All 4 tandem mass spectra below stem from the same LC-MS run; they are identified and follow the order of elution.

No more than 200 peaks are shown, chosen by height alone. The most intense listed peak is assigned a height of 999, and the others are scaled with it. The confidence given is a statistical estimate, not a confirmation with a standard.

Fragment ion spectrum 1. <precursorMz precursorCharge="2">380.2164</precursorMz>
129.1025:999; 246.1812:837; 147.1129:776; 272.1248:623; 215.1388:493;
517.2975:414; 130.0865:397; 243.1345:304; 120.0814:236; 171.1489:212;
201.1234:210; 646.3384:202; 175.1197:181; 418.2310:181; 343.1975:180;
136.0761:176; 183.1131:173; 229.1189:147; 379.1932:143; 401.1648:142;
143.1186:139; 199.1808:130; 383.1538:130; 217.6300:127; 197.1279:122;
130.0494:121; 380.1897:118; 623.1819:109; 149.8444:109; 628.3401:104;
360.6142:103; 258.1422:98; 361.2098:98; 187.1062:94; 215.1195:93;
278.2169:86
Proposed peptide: IEVGDVK
Probability: 99%
Chemical formula: C33H58N8O12
Mass error: +1.1 ppm
Assigned peaks: 129.10 y1-H2O | 130.09 y1-NH3 | 147.11 y1 | 201.12 int EV-CO | 215.14 a2 | 229.12 int EV | 243.13 b2 | 246.18 y2 | 272.12 int VGD | 343.20 y3-H2O | 361.21 y3 | 401.16 int EVGD | 418.23 y4 | 517.30 y5 | 646.34 y6

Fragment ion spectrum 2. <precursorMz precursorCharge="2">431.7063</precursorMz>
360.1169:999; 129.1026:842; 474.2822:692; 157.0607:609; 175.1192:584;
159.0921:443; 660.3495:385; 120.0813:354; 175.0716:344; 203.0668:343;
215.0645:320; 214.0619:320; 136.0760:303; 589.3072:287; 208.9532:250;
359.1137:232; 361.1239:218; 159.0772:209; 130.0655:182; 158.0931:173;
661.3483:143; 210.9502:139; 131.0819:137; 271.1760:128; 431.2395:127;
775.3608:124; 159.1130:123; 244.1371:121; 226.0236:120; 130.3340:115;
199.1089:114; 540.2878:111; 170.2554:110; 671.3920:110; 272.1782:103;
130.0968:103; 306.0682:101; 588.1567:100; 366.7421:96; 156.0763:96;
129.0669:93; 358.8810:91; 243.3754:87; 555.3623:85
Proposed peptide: SDADWLR
Probability: 99%
Chemical formula: C37H55N11O13
Mass error: -0.0 ppm
Assigned peaks: 158.09 y1-NH3 | 159.09 imm W | 175.07 a2 | 175.12 y1 | 203.07 b2 | 271.18 y2-NH3 | 474.28 y3 | 589.31 y4 | 660.35 y5 | 661.35 y5 iso1 | 775.36 y6

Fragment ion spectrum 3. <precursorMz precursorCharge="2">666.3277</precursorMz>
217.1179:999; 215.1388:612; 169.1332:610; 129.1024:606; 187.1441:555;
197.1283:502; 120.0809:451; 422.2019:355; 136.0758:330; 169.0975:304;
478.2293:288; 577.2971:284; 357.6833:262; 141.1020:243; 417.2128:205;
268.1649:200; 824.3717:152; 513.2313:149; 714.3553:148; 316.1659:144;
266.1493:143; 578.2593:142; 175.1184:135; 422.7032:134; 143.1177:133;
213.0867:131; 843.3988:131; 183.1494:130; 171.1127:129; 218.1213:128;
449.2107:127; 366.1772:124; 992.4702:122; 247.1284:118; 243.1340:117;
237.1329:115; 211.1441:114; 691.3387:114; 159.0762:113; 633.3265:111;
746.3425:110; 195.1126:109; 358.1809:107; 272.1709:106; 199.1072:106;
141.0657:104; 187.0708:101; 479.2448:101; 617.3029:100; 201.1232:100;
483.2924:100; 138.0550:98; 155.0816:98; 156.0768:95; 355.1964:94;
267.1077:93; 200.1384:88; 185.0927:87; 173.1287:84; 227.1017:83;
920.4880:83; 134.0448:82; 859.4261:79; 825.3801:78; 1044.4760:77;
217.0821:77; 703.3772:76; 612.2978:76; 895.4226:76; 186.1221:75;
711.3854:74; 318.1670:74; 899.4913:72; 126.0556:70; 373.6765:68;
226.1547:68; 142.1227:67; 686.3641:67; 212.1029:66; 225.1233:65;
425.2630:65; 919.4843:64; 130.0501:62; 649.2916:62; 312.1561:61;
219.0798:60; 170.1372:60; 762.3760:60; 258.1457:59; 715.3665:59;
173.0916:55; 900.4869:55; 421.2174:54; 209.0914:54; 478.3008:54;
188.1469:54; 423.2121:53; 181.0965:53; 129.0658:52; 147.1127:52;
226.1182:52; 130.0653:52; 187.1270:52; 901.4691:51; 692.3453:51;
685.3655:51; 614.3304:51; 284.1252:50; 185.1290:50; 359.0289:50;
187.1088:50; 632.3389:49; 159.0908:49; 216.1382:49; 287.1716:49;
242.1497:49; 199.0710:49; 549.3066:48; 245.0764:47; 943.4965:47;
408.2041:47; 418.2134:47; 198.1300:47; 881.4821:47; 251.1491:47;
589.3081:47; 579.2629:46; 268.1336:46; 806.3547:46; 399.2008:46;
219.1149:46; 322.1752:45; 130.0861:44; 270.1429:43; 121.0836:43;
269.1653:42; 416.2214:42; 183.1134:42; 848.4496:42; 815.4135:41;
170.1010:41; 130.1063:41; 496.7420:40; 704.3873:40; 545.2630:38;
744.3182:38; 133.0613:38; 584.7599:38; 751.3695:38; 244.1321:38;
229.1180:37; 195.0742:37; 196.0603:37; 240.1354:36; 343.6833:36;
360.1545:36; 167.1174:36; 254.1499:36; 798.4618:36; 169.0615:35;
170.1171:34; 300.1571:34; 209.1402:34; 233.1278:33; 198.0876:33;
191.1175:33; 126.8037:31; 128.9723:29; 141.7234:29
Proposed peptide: ELPPAPDVHELD
Probability: 90%
Chemical formula: C59H90N14O21
Mass error: +0.3 ppm
Assigned peaks: 134.04 y1 | 215.14 a2 | 225.12 b2-H2O | 229.12 y2-H2O | 243.13 b2 | 247.13 y2 | 322.18 b3-H2O | 496.74 y9++ | 513.23 y4 | 545.26 y10++ | 612.30 y5 | 824.37 y7 | 825.38 y7 iso1 | 895.42 y8 | 992.47 y9

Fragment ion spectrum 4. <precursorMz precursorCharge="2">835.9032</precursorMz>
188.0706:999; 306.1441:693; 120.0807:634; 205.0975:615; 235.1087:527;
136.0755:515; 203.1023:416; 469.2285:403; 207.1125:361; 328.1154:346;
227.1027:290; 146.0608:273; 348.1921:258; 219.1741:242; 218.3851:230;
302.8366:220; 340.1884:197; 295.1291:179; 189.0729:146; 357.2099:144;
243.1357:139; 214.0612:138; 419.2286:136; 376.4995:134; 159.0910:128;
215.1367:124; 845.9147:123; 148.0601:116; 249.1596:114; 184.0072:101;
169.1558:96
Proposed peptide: AYIASDPELEYITW
Probability: 85%
Chemical formula: C79H111N15O25
Mass error: +2.6 ppm
Assigned peaks: 136.08 imm Y | 159.09 imm W | 205.10 y1 | 207.11 a2 | 235.11 b2 | 306.14 y2 | 340.19 int PEL | 348.19 b3 | 419.23 b4 | 469.23 int PELE

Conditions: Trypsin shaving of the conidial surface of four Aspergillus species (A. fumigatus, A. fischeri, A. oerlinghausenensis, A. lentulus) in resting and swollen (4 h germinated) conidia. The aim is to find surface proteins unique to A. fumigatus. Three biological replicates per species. Peptides were generated by digestion with trypsin. Mass spectrometer used: Q Exactive HF.